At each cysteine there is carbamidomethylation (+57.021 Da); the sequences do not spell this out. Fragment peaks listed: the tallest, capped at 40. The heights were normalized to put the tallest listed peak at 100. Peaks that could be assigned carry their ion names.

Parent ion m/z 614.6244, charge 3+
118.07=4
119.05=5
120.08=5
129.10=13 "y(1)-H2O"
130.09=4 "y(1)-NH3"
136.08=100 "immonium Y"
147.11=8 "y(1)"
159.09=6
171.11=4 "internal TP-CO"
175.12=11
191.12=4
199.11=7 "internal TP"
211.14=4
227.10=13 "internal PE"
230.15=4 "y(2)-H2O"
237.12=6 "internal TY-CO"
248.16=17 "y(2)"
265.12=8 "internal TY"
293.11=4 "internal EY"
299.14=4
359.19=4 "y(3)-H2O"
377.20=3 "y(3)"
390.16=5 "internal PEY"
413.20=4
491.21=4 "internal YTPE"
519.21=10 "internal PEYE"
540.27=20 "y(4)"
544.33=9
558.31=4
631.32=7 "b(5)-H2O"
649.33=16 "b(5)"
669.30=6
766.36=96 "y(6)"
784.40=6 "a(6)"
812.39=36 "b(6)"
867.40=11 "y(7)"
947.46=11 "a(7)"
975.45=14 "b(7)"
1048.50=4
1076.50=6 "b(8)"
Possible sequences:
1. DYRLTYYTPEYETK (firm, 99%)
Modifications: none
Calculated monoisotopic mass: 1840.8519 Da
Intensity explained: 86%
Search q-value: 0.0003
Neutral mass: 1840.851 Da
Residues the ladder does not order: D1-T5, P9-E10

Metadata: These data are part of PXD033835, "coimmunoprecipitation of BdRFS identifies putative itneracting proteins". The biological source of the sample is Brachypodium distachyon. Co-IP eluates run briefly on 12.5% SDS-PAGE, excised as single band, reduced, alkylated, in-gel trypsin digested; nanoLC on C18 PepMap 25 cm, 30 min gradient; Q Exactive HF-X top-15 DDA with HCD. Sample conditions: material: leaf; health: healthy; extract: co-immunoprecipitation eluate, in-gel trypsin digest. Protease: trypsin. Where isotope peaks gave a fragment's charge, it was converted to its singly charged m/z.